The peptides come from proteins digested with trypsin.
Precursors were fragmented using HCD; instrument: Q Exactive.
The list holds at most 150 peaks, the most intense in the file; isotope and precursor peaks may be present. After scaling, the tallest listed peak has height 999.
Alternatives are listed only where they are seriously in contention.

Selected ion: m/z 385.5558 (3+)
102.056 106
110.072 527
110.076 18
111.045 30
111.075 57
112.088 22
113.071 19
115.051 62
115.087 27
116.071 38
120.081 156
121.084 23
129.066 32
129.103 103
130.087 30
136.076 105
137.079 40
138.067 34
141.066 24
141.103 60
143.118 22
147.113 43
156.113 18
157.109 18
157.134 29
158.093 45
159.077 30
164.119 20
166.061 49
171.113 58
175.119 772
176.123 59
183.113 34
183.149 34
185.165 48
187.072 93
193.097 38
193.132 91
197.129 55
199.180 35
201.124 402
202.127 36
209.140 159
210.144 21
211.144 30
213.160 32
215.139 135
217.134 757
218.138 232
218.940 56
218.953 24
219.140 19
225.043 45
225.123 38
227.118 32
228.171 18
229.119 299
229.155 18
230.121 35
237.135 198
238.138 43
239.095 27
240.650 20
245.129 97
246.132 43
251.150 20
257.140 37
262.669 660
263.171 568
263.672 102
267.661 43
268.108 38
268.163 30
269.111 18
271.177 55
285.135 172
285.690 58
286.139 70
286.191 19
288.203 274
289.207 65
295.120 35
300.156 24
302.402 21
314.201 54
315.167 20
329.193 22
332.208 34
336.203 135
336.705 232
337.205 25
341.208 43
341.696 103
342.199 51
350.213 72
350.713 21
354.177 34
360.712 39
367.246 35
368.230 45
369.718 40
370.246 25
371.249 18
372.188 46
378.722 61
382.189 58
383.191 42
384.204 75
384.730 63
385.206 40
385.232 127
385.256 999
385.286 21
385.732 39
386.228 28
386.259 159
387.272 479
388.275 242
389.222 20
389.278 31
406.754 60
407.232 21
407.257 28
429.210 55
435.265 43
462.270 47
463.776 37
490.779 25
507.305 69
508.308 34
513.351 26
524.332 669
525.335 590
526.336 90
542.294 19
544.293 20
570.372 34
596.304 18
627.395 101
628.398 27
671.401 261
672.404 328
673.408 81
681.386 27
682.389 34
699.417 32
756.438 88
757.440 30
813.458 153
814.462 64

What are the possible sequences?
1. VELGEK(gg)PLR - 99%

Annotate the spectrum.
102.056 (immonium E) | 112.088 (immonium R-17) | 157.109 (y1-18) | 158.093 (y1-17) | 175.119 (y1) | 176.123 (y1 isotope) | 193.132 (y3(2+)) | 201.124 (a2) | 202.127 (a2 isotope) | 229.119 (b2) | 230.121 (b2 isotope) | 271.177 (y2-17) | 288.203 (y2) | 289.207 (y2 isotope) | 300.156 (int ELG) | 314.201 (y4(2+)) | 367.246 (y3-18) | 368.230 (y3-17) | 369.718 (y5-18(2+)) | 378.722 (y5(2+)) | 407.232 (y6(2+)) | 429.210 (int GEK(gg)) | 463.776 (y7(2+)) | 490.779 (b8(2+)) | 542.294 (int LGEK(gg)) | 627.395 (y4) | 628.398 (y4 isotope) | 756.438 (y5) | 757.440 (y5 isotope) | 813.458 (y6) | 814.462 (y6 isotope)